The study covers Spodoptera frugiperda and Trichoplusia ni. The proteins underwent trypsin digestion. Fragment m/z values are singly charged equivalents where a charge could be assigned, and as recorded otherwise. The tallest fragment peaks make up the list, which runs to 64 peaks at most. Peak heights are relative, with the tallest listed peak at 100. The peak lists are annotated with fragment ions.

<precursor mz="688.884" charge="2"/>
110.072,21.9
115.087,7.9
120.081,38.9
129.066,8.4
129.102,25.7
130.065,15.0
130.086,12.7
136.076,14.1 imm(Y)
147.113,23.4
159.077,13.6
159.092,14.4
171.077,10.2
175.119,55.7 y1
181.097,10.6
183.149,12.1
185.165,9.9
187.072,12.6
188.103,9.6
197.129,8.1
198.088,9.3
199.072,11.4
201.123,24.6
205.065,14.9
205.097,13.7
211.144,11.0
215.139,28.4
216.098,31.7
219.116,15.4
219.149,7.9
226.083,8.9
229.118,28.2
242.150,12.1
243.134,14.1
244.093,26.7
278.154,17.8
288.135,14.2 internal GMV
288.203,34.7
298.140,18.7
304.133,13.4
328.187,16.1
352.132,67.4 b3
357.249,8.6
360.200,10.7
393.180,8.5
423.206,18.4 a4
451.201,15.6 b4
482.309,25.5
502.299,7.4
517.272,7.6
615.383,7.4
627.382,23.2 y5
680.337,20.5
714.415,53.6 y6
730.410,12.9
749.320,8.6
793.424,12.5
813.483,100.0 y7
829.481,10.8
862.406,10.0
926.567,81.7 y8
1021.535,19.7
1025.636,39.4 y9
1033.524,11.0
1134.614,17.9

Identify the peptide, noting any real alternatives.
YGMVIVSPILER
ID confidence: 0.99

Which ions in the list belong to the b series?
b3 and b4.

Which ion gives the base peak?
You are looking at y7 at m/z 813.483, which corresponds to the last 7 residues (VSPILER), charge 1+.

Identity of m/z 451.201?
m/z 451.201 = b4; the first 4 residues (YGMV), charge 1+.